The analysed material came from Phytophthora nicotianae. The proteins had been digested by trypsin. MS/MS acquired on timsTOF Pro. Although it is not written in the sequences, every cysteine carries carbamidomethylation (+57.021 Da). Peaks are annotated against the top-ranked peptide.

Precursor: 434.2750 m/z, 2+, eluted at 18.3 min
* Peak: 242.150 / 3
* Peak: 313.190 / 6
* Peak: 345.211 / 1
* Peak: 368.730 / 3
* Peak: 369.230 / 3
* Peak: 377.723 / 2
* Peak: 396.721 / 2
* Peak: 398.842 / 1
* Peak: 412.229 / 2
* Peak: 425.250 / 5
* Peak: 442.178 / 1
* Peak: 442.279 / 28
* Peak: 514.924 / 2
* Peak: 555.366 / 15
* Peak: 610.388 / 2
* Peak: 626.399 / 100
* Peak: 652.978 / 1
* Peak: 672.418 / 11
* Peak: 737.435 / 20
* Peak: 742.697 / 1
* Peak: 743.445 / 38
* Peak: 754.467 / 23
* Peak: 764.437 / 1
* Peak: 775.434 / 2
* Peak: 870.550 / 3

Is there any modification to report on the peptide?
No, none to report.

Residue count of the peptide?
The peptide is 8 residues long.

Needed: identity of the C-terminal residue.
Arginine (R)

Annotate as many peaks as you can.
242.150,b2
313.190,b3
425.250,y4-NH3
442.279,y4
555.366,y5
626.399,y6
737.435,y7-NH3
754.467,y7

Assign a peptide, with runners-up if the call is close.
LQALPAVR [confident]

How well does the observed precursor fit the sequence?
+1.9 ppm, based on a calculated m/z of 434.2742.

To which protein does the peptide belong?
Nuclear transport factor 2 (AM587_10006657, W2KVH4), residues 52 to 59.

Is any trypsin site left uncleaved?
Missed sites: 0.